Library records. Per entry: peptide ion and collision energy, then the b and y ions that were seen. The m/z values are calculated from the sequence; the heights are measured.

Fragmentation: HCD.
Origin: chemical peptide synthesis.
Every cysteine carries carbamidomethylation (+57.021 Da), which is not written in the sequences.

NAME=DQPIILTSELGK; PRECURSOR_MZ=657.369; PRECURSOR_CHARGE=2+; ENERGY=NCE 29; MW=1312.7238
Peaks
147.113 [1] = y1
204.134 [4] = y2
244.093 [54] = b2
317.218 [6] = y3
341.146 [8] = b3
446.261 [3] = y4
454.230 [8] = b4
533.293 [11] = y5
535.826 [82] = y10²⁺
567.314 [3] = b5
634.341 [27] = y6
747.425 [44] = y7
860.509 [71] = y8
973.593 [14] = y9
1070.646 [100] = y10
$$$$

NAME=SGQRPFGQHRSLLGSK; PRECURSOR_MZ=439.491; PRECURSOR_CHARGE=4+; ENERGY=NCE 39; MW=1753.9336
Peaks
145.061 [40] = b2
147.113 [100] = y1
215.114 [9] = b4²⁺
234.145 [44] = y2
254.161 [4] = y7³⁺
263.640 [5] = b5²⁺
291.166 [39] = y3
384.532 [4] = b10³⁺
404.250 [16] = y4
429.220 [25] = b4
449.267 [13] = y8²⁺
537.634 [9] = y14³⁺
541.807 [13] = y10²⁺
556.641 [12] = y15³⁺
576.294 [28] = b10²⁺
615.341 [20] = y11²⁺
663.867 [13] = y12²⁺
730.363 [11] = b7
732.895 [5] = b13²⁺
760.468 [8] = y7
761.405 [12] = b14²⁺
897.526 [9] = y8
1082.607 [5] = y10
1229.675 [3] = y11
$$$$

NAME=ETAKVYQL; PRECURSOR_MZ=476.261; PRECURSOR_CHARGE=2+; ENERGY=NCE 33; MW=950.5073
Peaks
132.102 [100] = y1
231.098 [9] = b2
260.160 [11] = y2
302.135 [4] = b3
423.224 [9] = y3
430.230 [6] = b4
529.298 [19] = b5
650.387 [11] = y5
692.361 [26] = b6
721.424 [20] = y6
820.420 [7] = b7
822.472 [6] = y7
$$$$

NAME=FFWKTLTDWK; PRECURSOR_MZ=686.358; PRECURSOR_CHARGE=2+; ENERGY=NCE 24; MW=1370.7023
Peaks
147.113 [18] = y1
295.144 [20] = b2
333.192 [100] = y2
481.223 [14] = b3
539.290 [44] = y8²⁺
549.267 [6] = y4
609.318 [5] = b4
612.824 [19] = y9²⁺
662.351 [7] = y5
710.366 [7] = b5
763.398 [30] = y6
891.493 [24] = y7
924.498 [4] = b7
1039.525 [60] = b8
1077.573 [29] = y8
1225.604 [10] = b9
$$$$

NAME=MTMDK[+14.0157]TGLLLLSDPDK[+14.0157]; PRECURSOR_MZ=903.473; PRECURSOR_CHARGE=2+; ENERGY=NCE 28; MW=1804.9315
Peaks
161.128 [13] = y1
233.095 [2] = b2
276.155 [2] = y2
373.208 [100] = y3
479.163 [1] = b4
488.235 [2] = y4
575.267 [5] = y5
621.273 [2] = b5
664.395 [12] = y12²⁺
688.351 [6] = y6
721.909 [3] = y13²⁺
779.343 [1] = b7
787.429 [4] = y14²⁺
801.435 [4] = y7
837.953 [4] = y15²⁺
892.427 [7] = b8
914.519 [5] = y8
1005.511 [6] = b9
1027.603 [1] = y9
1084.625 [10] = y10
1118.595 [5] = b10
1185.672 [11] = y11
1231.679 [7] = b11
1318.711 [2] = b12
1327.783 [1] = y12
1433.738 [44] = b13
1645.818 [3] = b15
$$$$

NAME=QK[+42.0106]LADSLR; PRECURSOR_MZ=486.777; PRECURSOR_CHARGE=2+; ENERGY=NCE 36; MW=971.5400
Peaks
175.119 [29] = y1
242.150 [2] = b4²⁺
288.203 [4] = y2
299.171 [9] = b2
375.235 [55] = y3
412.255 [2] = b3
490.262 [24] = y4
561.299 [63] = y5
674.383 [100] = y6
844.489 [11] = y7
$$$$

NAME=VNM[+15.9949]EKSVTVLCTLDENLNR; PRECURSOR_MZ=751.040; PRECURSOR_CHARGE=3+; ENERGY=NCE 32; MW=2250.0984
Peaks
175.119 [17] = y1
214.119 [7] = b2
289.162 [17] = y2
361.154 [3] = b3
402.246 [7] = y3
453.223 [3] = b8²⁺
490.197 [13] = b4
502.758 [7] = b9²⁺
516.289 [20] = y4
559.300 [7] = b10²⁺
567.764 [3] = y9²⁺
645.331 [43] = y5
705.324 [7] = b6
760.358 [100] = y6
804.392 [7] = b7
873.442 [53] = y7
905.440 [23] = b8
974.490 [60] = y8
1004.508 [33] = b9
1134.521 [53] = y9
1247.605 [17] = y10
$$$$

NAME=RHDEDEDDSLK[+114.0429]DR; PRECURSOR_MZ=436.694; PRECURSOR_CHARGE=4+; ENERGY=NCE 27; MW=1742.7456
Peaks
147.587 [4] = b2²⁺
175.119 [13] = y1
205.101 [8] = b3²⁺
266.646 [6] = y3²⁺
269.622 [11] = b4²⁺
290.146 [40] = y2
294.167 [9] = b2
323.188 [9] = y4²⁺
327.136 [23] = b5²⁺
366.704 [6] = y5²⁺
367.136 [2] = b9³⁺
391.657 [22] = b6²⁺
409.194 [14] = b3
424.217 [1] = y6²⁺
449.170 [47] = b7²⁺
506.684 [98] = b8²⁺
532.284 [100] = y3
538.237 [14] = b4
550.200 [48] = b9²⁺
603.765 [2] = y9²⁺
606.742 [2] = b10²⁺
645.368 [17] = y4
653.264 [15] = b5
732.400 [5] = y5
782.306 [8] = b6
847.427 [2] = y6
897.333 [8] = b7
962.454 [1] = y7
1012.360 [12] = b8
1099.392 [8] = b9
$$$$